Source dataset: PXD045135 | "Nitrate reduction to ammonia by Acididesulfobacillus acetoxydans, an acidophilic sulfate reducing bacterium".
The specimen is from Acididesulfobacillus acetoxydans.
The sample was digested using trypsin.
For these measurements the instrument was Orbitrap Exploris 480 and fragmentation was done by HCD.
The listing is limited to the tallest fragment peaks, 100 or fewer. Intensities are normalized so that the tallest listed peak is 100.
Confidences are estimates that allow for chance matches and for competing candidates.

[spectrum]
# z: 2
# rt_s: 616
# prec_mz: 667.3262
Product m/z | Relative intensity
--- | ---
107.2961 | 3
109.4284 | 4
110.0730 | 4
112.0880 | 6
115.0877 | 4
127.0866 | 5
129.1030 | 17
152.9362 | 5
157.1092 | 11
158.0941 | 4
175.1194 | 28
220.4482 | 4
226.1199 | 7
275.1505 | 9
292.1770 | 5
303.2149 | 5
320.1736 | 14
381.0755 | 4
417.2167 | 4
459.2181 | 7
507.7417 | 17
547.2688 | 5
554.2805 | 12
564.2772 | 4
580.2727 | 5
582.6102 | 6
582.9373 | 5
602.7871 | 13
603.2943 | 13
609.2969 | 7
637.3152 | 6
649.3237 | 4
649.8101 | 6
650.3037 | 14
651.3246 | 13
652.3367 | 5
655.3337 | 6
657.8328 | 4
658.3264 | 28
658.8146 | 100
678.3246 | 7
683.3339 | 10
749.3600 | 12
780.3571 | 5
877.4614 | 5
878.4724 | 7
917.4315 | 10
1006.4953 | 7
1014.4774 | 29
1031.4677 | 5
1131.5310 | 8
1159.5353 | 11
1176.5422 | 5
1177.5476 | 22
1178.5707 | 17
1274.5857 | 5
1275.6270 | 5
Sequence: RYPHEFSGGQR
How sure: 0.99
Other contenders: none
Chemical formula: C58H84N20O17; Monoisotopic mass: 1332.6323 Da; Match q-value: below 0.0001; Precursor neutral mass: 1332.638 Da; Order not shown by the fragments: F6-S7
Explained peaks:
| m/z | ion |
|---|---|
| 110.0730 | imm. H |
| 112.0880 | imm. R-NH3 |
| 157.1092 | y1-H2O |
| 158.0941 | y1-NH3 |
| 175.1194 | y1 |
| 292.1770 | a2 |
| 320.1736 | b2 |
| 417.2167 | b3 |
| 459.2181 | b7 2+ |
| 507.7417 | y9 2+ |
| 554.2805 | b4 |
| 580.2727 | b10 2+ |
| 651.3246 | y6 |
| 655.3337 | a5 |
| 658.3264 | precursor-H2O 2+ |
| 658.8146 | precursor-NH3 2+ |
| 683.3339 | b5 |
| 780.3571 | y7 |
| 917.4315 | b7 |
| 1014.4774 | y9 |
| 1031.4677 | b9 |
| 1131.5310 | a10 |
| 1159.5353 | b10 |
| 1177.5476 | y10 |